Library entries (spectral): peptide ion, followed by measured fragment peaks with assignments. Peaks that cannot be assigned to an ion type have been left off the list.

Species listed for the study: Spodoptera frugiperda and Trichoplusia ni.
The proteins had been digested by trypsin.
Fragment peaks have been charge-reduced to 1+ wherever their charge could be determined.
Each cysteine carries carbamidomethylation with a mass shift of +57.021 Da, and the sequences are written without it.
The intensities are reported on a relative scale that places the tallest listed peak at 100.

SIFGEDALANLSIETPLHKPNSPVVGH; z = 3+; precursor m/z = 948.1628
picco 110.072: 30 immonium H
picco 120.081: 63 immonium F
picco 156.077: 55 y1
picco 173.129: 100 a2
picco 183.113: 6 b2-H2O
picco 185.129: 7 AL internal
picco 186.088: 7 AN internal
picco 187.072: 11 GE internal
picco 195.089: 5 y2-H2O
picco 200.139: 7 NL-CO internal
picco 201.123: 46 b2
picco 205.097: 15 FG internal
picco 213.099: 37 y2
picco 228.134: 9 NL internal
picco 266.162: 7 HK internal
picco 299.172: 10 LAN internal
picco 300.154: 8 DAL internal
picco 302.098: 9 GED internal
picco 312.166: 21 y3
picco 330.184: 5 b3-H2O
picco 334.140: 16 FGE internal
picco 348.195: 6 b3
picco 373.134: 5 GEDA internal
picco 449.167: 18 FGED internal
picco 476.302: 5 PLHK internal
picco 508.290: 14 y5
picco 702.310: 8 b7-H2O
picco 806.416: 45 y8
picco 934.511: 16 y9
picco 970.024: 8 y18²⁺
picco 1005.546: 10 y19²⁺
picco 1281.709: 38 y12
picco 1382.755: 11 y13
picco 1511.803: 8 y14
picco 1624.884: 8 y15
picco 1711.913: 12 y16
picco 2123.165: 8 y20
Estimated confidence: very strong, 99%